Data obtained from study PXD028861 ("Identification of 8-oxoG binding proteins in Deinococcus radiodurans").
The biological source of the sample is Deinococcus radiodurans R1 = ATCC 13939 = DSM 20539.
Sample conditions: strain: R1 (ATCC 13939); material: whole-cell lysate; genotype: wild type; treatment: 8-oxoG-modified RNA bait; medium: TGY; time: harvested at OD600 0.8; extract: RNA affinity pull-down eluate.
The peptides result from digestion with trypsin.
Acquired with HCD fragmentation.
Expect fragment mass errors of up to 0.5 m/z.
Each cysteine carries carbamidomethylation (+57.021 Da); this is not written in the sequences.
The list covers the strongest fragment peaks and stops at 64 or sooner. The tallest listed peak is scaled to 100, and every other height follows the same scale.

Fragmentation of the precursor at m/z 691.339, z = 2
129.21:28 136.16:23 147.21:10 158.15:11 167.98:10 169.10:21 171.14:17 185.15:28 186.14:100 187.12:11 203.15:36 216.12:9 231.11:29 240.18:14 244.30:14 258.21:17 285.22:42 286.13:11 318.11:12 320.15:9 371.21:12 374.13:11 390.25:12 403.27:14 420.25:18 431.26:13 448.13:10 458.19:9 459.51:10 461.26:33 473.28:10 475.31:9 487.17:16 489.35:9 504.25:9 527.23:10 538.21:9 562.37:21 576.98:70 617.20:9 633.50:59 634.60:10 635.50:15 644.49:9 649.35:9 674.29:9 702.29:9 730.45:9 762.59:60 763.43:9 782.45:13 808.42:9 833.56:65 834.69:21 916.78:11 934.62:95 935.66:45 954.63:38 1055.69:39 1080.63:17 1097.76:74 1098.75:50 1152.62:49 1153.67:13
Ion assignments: 390.25 [y4] | 461.26 [y5] | 562.37 [y6] | 633.50 [y7] | 762.59 [y8] | 833.56 [y9] | 934.62 [y10] | 1097.76 [y11] | 186.14 [b2] | 285.22 [b3] | 448.13 [b4] | 1080.63 [y11-NH3] | 169.10 [b2-NH3] | 431.26 [b4-NH3] | 420.25 [a4] | 158.15 [a2 or y1-NH3] | 136.16 [Y immonium] | 634.60 [y7+i] | 763.43 [y8+i] | 834.69 [y9+i] | 935.66 [y10+i] | 1098.75 [y11+i]
Plausible peptides:
1. ANVYTAEATATGGR (prob. 0.99)
Formula: C57H92N18O22
Matched intensity: 54%
From protein: Organic hydroperoxide resistance protein (DR_1857, Q9RTA8)
Taxon: Deinococcus radiodurans
Observed mass: 1380.663 Da
Residues whose order the peaks leave open: A1-N2, T11-R14